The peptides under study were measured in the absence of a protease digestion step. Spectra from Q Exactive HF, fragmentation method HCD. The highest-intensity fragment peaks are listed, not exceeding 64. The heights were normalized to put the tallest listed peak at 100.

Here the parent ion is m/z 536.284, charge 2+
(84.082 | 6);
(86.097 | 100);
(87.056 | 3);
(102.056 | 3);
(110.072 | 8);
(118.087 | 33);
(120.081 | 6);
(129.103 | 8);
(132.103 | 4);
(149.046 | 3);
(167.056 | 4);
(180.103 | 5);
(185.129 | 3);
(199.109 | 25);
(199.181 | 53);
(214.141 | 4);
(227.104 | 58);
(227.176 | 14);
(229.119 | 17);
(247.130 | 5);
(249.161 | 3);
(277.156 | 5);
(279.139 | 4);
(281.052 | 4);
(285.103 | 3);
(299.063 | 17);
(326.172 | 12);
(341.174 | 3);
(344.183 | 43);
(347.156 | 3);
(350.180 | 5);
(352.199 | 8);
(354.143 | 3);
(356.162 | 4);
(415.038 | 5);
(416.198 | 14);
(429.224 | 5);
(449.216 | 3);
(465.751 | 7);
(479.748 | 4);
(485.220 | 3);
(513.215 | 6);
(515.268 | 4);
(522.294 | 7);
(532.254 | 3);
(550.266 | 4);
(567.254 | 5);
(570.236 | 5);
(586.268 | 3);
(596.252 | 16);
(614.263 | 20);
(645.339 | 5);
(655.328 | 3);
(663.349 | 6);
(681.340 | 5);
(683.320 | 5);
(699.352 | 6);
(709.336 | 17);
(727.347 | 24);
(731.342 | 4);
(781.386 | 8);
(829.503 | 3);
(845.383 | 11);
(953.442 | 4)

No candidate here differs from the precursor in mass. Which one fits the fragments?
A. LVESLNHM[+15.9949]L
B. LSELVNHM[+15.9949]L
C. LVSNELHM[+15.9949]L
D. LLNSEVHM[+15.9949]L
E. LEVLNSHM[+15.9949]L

Answer: D

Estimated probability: 0.99
Identified fragments: y1+ (132.103); y2+ (279.139); y3+ (416.198); y4+ (515.268); y6+ (731.342); y7+ (845.383); b2+ (227.176); y3-CH4SO+ (352.199); y7-CH4SO+ (781.386); a2+ (199.181); internal EVHM[+15.9949] (513.215); Imm-L/I (86.097); Imm-N (87.056); Imm-E (102.056); Imm-H (110.072)